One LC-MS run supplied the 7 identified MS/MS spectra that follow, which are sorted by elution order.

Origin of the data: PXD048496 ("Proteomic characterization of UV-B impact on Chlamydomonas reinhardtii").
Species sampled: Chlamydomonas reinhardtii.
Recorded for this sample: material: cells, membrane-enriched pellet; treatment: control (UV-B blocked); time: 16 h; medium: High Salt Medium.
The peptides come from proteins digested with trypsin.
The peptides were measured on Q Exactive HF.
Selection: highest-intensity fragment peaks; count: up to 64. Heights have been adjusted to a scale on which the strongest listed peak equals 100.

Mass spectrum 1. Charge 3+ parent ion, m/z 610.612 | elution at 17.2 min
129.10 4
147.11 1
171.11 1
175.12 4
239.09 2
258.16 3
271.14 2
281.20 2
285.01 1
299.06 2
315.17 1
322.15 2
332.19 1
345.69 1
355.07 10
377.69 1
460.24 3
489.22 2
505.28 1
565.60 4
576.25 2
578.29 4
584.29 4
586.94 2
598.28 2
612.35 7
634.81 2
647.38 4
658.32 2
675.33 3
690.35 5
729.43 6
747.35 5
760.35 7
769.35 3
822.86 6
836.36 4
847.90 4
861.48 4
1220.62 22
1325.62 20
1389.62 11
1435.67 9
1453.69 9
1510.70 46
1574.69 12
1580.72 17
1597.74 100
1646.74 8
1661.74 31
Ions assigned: 175.12 -> y(1), 258.16 -> y(2)-CH4SO, 322.15 -> y(2), 345.69 -> y(5)-CH4SO(2+), 377.69 -> y(5)(2+), 586.94 -> y(15)(3+), 822.86 -> y(14)-NH3(2+), 1325.62 -> y(11)-CH4SO, 1389.62 -> y(11), 1510.70 -> y(13)-CH4SO, 1574.69 -> y(13), 1597.74 -> y(14)-CH4SO, 1661.74 -> y(14)
Call: APSGQGTNTFDRFEM(+15.99)R
Probability correct: 90%
Molecular formula: C76H116N24O27S | From protein: Small ribosomal subunit protein uS10 domain-containing protein (CHLRE_16g660150v5, A0A2K3CTK0) | Taxon: Chlamydomonas reinhardtii

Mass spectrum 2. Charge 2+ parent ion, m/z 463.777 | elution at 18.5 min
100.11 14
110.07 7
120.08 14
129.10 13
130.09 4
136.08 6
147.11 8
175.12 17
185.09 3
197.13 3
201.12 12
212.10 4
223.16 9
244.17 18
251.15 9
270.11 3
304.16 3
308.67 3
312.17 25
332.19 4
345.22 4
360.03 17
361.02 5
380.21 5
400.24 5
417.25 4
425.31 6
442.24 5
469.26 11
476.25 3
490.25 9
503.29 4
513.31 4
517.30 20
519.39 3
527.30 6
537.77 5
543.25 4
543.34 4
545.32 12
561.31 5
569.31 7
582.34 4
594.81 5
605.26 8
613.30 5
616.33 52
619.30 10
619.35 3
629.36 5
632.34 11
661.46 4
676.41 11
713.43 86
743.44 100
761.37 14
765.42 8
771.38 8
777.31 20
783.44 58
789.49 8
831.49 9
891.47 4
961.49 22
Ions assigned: 110.07 -> imm H, 120.08 -> imm F, 129.10 -> y(1)-H2O, 130.09 -> y(1)-NH3, 147.11 -> y(1), 223.16 -> a(2), 244.17 -> y(2), 251.15 -> b(2), 345.22 -> y(3), 380.21 -> b(3)-H2O, 469.26 -> b(4), 582.34 -> b(5), 676.41 -> y(6), 789.49 -> y(7)
Call: HLFAITPK
Probability correct: 90%
Molecular formula: C45H71N11O10

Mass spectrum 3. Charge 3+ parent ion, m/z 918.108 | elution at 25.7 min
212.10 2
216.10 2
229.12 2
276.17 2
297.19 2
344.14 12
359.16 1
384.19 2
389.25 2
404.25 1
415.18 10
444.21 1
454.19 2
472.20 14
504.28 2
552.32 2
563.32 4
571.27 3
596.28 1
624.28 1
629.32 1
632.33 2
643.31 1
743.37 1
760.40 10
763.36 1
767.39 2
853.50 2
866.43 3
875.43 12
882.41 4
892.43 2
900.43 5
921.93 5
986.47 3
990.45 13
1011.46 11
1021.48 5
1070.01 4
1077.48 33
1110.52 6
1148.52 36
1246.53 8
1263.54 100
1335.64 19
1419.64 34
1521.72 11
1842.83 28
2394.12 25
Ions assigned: 212.10 -> b(3)-H2O, 216.10 -> int. AGS, 297.19 -> int. PAK, 344.14 -> int. VED, 359.16 -> b(4), 404.25 -> y(4), 767.39 -> y(7), 882.41 -> y(8), 892.43 -> b(10)-H2O, 921.93 -> y(17)(2+), 1011.46 -> y(9), 1021.48 -> y(19)(2+), 1070.01 -> y(20)(2+), 1110.52 -> y(10), 1842.83 -> y(17), 2394.12 -> y(23)
Call: ASAEPSAPAKPAGSQEYVEDSEFAVSK
Probability correct: 90%
Molecular formula: C119H182N30O45 | From protein: Thylakoid membrane protein (CHLRE_16g665250v5, A8JF87) | Taxon: Chlamydomonas reinhardtii

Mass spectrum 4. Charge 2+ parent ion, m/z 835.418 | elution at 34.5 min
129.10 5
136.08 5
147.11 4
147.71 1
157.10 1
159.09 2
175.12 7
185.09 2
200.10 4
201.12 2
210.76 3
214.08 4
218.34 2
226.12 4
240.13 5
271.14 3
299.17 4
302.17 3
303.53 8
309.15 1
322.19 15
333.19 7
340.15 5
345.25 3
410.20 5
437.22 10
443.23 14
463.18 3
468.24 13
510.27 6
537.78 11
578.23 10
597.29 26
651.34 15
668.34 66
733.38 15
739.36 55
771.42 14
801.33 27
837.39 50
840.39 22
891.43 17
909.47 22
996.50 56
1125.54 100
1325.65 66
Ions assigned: 129.10 -> y(1)-H2O, 136.08 -> imm Y, 147.11 -> y(1), 201.12 -> int. SI, 214.08 -> b(3)-H2O, 302.17 -> int. SIT, 468.24 -> y(4), 597.29 -> y(5), 739.36 -> y(7), 909.47 -> y(9), 996.50 -> y(10), 1125.54 -> y(11), 1325.65 -> y(13)
Call: GSSITVESGIAAEYASK
Probability correct: 99%
Molecular formula: C71H116N18O28 | From protein: RRM domain-containing protein (CHLRE_02g101950v5, A0A2K3E2C0) | Taxon: Chlamydomonas reinhardtii

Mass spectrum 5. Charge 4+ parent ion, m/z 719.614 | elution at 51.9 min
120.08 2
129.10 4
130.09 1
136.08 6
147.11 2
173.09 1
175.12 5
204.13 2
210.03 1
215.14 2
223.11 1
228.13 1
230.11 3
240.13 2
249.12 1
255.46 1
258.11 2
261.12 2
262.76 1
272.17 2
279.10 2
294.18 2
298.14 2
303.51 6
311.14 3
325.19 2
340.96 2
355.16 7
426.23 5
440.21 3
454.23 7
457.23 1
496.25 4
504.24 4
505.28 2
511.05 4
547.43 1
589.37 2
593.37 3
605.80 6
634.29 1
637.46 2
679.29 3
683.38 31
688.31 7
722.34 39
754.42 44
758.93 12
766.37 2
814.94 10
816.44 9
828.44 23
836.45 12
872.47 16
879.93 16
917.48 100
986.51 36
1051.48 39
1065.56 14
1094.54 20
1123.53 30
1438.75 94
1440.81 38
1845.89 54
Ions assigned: 120.08 -> b(2)-NH3(2+), 136.08 -> imm Y, 175.12 -> y(1), 228.13 -> int. VQ, 258.11 -> int. ADA, 496.25 -> y(4), 683.38 -> b(6), 722.34 -> y(6), 754.42 -> b(7), 879.93 -> y(18)(2+), 917.48 -> b(8), 1123.53 -> y(11), 1845.89 -> y(19)
Call: RVQLADAYLSGAELAGHGGSSLPEAYSR
Probability correct: 90%
Molecular formula: C124H195N37O42

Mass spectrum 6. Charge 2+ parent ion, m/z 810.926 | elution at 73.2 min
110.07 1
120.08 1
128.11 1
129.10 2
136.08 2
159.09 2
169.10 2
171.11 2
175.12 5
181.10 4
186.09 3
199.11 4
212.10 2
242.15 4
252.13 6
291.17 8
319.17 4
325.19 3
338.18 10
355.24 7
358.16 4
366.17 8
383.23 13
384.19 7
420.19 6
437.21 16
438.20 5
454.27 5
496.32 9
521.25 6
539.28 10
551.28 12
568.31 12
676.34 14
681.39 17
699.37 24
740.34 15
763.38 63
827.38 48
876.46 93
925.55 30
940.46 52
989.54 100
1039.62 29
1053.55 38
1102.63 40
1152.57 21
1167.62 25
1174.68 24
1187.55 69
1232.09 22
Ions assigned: 175.12 -> y(1), 186.09 -> b(2), 366.17 -> b(4)-H2O, 383.23 -> int. PTAL, 384.19 -> b(4), 437.21 -> b(5)-H2O, 438.20 -> b(5)-NH3, 496.32 -> int. PTALL, 551.28 -> b(6)-NH3, 568.31 -> b(6), 676.34 -> y(6)-CH4SO, 681.39 -> b(7), 740.34 -> y(6), 763.38 -> y(7)-CH4SO, 827.38 -> y(7), 876.46 -> y(8)-CH4SO, 940.46 -> y(8), 989.54 -> y(9)-CH4SO, 1053.55 -> y(9), 1102.63 -> y(10)-CH4SO
Call: ANPTALLLSSAM(+15.99)M(+15.99)LR
Probability correct: 99%
Molecular formula: C68H121N19O22S2 | From protein: Isopropylmalate dehydrogenase-like domain-containing protein (CHLRE_02g143250v5, A0A2K3E3Z0) | Taxon: Chlamydomonas reinhardtii

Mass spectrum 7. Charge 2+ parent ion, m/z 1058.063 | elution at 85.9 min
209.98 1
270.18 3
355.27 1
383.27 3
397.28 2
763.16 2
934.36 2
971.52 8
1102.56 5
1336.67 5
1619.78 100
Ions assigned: 270.18 -> b(3), 355.27 -> a(4), 383.27 -> b(4), 397.28 -> int. AVLI, 971.52 -> y(9), 1102.56 -> y(10), 1336.67 -> y(12), 1619.78 -> y(15)
Call: VAVLIPADYAMPEAGSELLR
Probability correct: 90%
Molecular formula: C95H155N23O29S | From protein: Eukaryotic translation initiation factor 3 subunit C (CHLRE_04g217550v5, A0A2K3DTD5) | Taxon: Chlamydomonas reinhardtii